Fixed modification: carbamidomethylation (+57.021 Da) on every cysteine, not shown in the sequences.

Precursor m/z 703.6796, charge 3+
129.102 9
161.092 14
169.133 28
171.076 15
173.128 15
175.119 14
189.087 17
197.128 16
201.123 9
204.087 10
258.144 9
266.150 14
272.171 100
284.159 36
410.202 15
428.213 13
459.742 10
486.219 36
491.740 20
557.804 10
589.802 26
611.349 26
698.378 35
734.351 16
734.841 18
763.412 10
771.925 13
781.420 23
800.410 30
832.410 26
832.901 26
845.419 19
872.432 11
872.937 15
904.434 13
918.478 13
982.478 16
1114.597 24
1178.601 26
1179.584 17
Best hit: TSLGSPVSSDPVHM(+15.99)SPLEPR, very strong
Chemical formula: C89H145N25O32S
Monoisotopic mass: 2108.0208 Da
Backbone bonds with an ion: 11 of 19
Protein match: Neural proliferation differentiation and control protein 1 (NPDC1, Q9NQX5)
Protein positions: 157-176
Species: Homo sapiens
Neutral mass: 2108.017 Da
Labelled peaks: 272.171 [y2]; 284.159 [b3-H2O]; 486.219 [PVSSD internal]; 698.378 [y6]; 800.410 [y15-CH4SO^2+]; 169.133 [PV-CO internal]; 1178.601 [y10]; 832.410 [y15^2+]; 589.802 [y10^2+]; 611.349 [y5]; 1114.597 [y10-CH4SO]; 781.420 [y7-CH4SO]; 491.740 [y8^2+]; 845.419 [y7]; 189.087 [b2]; 734.351 [y13^2+]; 197.128 [PV internal]; 982.478 [y8]; 171.076 [b2-H2O]; 872.937 [y17-CH4SO^2+ M+1]; 173.128 [SL-CO internal]; 175.119 [y1]; 161.092 [a2]; 904.434 [y17^2+]; 428.213 [b5-H2O]; 918.478 [y8-CH4SO]; 872.432 [y17-CH4SO^2+]; 557.804 [y10-CH4SO^2+]; 459.742 [y8-CH4SO^2+]; 258.144 [SLG internal]; 201.123 [SL internal]

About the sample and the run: Sample organism: Homo sapiens. Fragmentation used: HCD.